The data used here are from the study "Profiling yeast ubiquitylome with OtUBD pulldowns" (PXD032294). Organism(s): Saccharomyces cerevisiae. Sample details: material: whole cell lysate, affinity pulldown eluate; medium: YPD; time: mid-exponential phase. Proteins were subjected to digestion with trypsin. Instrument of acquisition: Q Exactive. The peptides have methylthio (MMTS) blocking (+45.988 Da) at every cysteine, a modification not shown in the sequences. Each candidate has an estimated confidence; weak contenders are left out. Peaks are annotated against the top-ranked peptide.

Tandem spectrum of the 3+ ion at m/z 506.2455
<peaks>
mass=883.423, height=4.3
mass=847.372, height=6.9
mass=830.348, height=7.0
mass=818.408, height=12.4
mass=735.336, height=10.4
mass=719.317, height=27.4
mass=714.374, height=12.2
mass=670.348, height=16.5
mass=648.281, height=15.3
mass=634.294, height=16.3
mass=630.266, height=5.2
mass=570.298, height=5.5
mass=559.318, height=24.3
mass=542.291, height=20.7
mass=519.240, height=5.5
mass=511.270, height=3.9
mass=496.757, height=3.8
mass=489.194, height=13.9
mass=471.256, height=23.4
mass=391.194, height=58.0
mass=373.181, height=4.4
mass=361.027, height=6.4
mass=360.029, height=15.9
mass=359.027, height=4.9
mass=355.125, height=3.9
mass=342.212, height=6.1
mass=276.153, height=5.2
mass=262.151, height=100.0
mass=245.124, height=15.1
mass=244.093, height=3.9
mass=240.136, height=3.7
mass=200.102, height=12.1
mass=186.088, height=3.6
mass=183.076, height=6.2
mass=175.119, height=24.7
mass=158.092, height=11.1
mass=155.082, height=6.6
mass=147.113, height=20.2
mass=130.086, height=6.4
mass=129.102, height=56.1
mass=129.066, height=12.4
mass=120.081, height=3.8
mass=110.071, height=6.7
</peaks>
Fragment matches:
147.113: y1 +K
276.153: y2 +E
519.240: y4 +NE
648.281: y5 +E
719.317: y6 +A
847.372: y7 +Q
342.212: b4
471.256: b5 +E
542.291: b6 +A
670.348: b7 +Q
129.102: y1-H2O
130.086: y1-NH3
630.266: y5-H2O
830.348: y7-NH3
391.194: b8-NH3++
Suggested sequence: KGGVEAQQAENEEK (99%)
Chemical formula: C61H101N19O26
Calculated monoisotopic mass: 1515.7165 Da
Precursor error: -1.2 ppm
Intensity explained: 44%
Protein: Phosphoserine aminotransferase (SER1, P33330)
Protein's organism: Saccharomyces cerevisiae
Precursor neutral mass: 1515.715 Da
Stretches of unproven order: K1-V4, N11-E12